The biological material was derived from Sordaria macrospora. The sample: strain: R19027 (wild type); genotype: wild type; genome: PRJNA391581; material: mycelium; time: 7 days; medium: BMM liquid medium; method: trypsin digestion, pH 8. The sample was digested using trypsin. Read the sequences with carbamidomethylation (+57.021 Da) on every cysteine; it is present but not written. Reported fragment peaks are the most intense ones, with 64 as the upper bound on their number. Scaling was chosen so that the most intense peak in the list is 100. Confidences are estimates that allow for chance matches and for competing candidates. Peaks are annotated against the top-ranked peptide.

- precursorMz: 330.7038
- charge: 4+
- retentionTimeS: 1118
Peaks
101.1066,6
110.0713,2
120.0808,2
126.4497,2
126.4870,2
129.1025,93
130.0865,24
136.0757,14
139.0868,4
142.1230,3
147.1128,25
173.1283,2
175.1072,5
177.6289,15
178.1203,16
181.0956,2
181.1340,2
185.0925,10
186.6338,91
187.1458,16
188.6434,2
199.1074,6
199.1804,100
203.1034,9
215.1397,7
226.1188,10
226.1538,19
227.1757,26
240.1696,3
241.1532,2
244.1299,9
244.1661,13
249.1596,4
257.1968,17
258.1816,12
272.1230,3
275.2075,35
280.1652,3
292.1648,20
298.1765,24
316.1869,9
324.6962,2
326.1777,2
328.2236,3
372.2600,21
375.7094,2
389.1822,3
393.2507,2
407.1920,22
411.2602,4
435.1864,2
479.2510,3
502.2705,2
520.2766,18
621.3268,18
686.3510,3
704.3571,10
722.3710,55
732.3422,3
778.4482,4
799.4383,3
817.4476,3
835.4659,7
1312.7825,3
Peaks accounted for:
147.11	y1 +K
275.21	y2 +K
372.26	y3 +P
186.63	y3^2
778.45	y6 +YKD
227.18	b2 +LL
328.22	b3 +T
129.10	y1-18
130.09	y1-17
257.20	y2-18
258.18	y2-17
178.12	y3-17^2
411.26	b4-18
199.18	a2
175.11	int TT-28
185.09	int TT-18
187.15	int LT-28
203.10	int TT
215.14	int LT
226.15	int PK
244.13	int KD
292.16	int YK
298.18	int LTT-18
316.19	int LTT
407.19	int YKD
479.25	int TTLY
520.28	int LYKD
101.11	K immonium
136.08	Y immonium
Likeliest peptide: LLTTLYKDPKK
P(correct): 99%
Competing matches: none in contention
Modified residues: none; Chemical formula: C62H106N14O17; Mass error: +0.0 ppm; Share of listed intensity explained: 77%; Protein: Isoleucine--tRNA ligase, cytoplasmic (SMACR_07812, A0A8S8ZH26); Position in protein: 256-266; Taxon: Sordaria macrospora; Observed mass: 1318.786 Da; Residues whose order the peaks leave open: T4-L5, Y6-D8